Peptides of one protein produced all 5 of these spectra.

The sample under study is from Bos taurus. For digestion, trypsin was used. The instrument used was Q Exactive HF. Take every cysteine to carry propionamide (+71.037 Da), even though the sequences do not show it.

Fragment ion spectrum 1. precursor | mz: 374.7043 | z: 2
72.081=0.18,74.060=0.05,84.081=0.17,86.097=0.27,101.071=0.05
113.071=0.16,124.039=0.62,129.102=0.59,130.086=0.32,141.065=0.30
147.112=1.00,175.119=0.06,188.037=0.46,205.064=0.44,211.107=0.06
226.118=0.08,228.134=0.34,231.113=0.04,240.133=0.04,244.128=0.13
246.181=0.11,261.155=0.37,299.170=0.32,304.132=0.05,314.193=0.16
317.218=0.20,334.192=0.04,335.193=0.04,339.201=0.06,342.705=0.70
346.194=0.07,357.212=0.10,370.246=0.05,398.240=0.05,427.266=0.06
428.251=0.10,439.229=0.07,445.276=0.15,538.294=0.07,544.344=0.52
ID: GM[Oxidation]VQAVK
Posterior probability: 99%
Other possibilities: none
Ion assignments: 72.081 -> imm. V, 84.081 -> imm. K-NH3, 101.071 -> imm. Q, 129.102 -> y1-H2O, 130.086 -> y1-NH3, 141.065 -> b2-CH4SO, 147.112 -> y1, 205.064 -> b2, 240.133 -> b3-CH4SO, 246.181 -> y2, 299.170 -> int VQA, 304.132 -> b3, 314.193 -> y6-CH4SO²⁺, 317.218 -> y3, 342.705 -> precursor-CH4SO²⁺, 346.194 -> y6²⁺, 398.240 -> int VQAV, 427.266 -> y4-H2O, 428.251 -> y4-NH3, 439.229 -> b5-CH4SO, 445.276 -> y4, 538.294 -> b6-CH4SO, 544.344 -> y5

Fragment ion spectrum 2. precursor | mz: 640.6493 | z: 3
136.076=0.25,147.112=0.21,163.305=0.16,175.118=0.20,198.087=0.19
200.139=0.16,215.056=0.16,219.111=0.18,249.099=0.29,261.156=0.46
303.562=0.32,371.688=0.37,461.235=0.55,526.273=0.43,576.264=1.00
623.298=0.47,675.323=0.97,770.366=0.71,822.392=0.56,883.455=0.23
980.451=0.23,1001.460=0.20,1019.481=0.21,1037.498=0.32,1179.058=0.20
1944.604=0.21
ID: M[Oxidation]PHQLFIGGTFVDAEGGK
Posterior probability: 99%
Other possibilities: none
Ion assignments: 147.112 -> y1, 261.156 -> y3, 461.235 -> y5, 576.264 -> y6, 623.298 -> b5, 675.323 -> y7, 770.366 -> b6, 822.392 -> y8, 883.455 -> b7, 980.451 -> y10, 1019.481 -> y11-H2O, 1037.498 -> y11

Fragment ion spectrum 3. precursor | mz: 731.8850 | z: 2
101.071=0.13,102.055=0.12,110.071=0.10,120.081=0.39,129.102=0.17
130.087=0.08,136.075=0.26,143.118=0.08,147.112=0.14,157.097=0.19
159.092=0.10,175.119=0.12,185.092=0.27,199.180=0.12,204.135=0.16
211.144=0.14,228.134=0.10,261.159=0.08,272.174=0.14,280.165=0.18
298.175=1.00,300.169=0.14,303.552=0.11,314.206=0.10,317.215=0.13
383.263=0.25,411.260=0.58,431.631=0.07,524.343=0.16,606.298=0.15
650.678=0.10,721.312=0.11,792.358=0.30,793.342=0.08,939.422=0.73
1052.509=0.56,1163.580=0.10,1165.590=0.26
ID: SPLLIFADCDLGK
Posterior probability: 99%
Other possibilities: none
Ion assignments: 120.081 -> imm. F, 129.102 -> y1-H2O, 130.087 -> y1-NH3, 147.112 -> y1, 157.097 -> a2, 185.092 -> b2, 204.135 -> y2, 211.144 -> int PL, 261.159 -> int IF, 280.165 -> b3-H2O, 298.175 -> b3, 317.215 -> y3, 383.263 -> a4, 411.260 -> b4, 524.343 -> b5, 721.312 -> y6, 792.358 -> y7, 939.422 -> y8, 1052.509 -> y9, 1165.590 -> y10

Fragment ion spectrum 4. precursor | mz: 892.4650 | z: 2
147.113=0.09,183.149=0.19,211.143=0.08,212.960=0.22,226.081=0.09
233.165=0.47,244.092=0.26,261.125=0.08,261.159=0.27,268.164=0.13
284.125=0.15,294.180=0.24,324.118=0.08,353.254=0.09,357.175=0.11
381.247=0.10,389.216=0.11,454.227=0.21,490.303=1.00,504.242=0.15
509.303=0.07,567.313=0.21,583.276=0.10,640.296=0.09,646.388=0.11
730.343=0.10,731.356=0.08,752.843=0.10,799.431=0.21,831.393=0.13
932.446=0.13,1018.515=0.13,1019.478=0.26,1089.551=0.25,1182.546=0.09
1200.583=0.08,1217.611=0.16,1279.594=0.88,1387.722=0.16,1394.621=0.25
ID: ADPLGLQAEQDGVPVFK
Posterior probability: 99%
Other possibilities: none
Ion assignments: 147.113 -> y1, 268.164 -> int PLG, 284.125 -> b3, 294.180 -> y2, 381.247 -> int PLGL, 454.227 -> b5, 490.303 -> y4, 509.303 -> int PLGLQ, 567.313 -> b6, 646.388 -> y6, 799.431 -> y15²⁺, 1018.515 -> y9, 1089.551 -> y10, 1200.583 -> y11-NH3, 1217.611 -> y11, 1387.722 -> y13

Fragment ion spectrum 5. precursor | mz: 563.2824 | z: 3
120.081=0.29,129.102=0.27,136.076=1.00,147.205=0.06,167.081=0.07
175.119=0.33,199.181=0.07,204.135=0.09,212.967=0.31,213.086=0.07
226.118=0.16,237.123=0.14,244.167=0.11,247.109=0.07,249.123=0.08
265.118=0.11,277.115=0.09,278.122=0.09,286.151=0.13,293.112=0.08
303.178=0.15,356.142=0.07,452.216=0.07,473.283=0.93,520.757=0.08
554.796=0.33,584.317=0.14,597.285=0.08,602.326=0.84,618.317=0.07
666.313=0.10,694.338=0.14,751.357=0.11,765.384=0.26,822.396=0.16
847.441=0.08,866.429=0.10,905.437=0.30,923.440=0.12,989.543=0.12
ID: LPQPEEGATYEGIQR
Posterior probability: 99%
Other possibilities: none
Ion assignments: 136.076 -> imm. Y, 175.119 -> y1, 226.118 -> int PQ, 237.123 -> int TY-CO, 247.109 -> int TY-H2O, 265.118 -> int TY, 286.151 -> y2-NH3, 293.112 -> int YE, 303.178 -> y2, 356.142 -> int PEE, 473.283 -> y4, 584.317 -> y5-H2O, 602.326 -> y5, 666.313 -> y12-H2O²⁺, 694.338 -> b6, 751.357 -> b7, 765.384 -> y6, 822.396 -> b8, 866.429 -> y7, 905.437 -> b9-H2O, 923.440 -> b9

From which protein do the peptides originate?
10-formyltetrahydrofolate dehydrogenase (ALDH1L1, E1BMG9).

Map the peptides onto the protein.
ADPLGLQAEQDGVPVFK (39-55), GMVQAVK (175-181), LPQPEEGATYEGIQR (191-205), MPHQLFIGGTFVDAEGGK (420-437), SPLLIFADCDLGK (678-690).

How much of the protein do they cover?
The protein has 902 residues and they cover 70 of them (8%).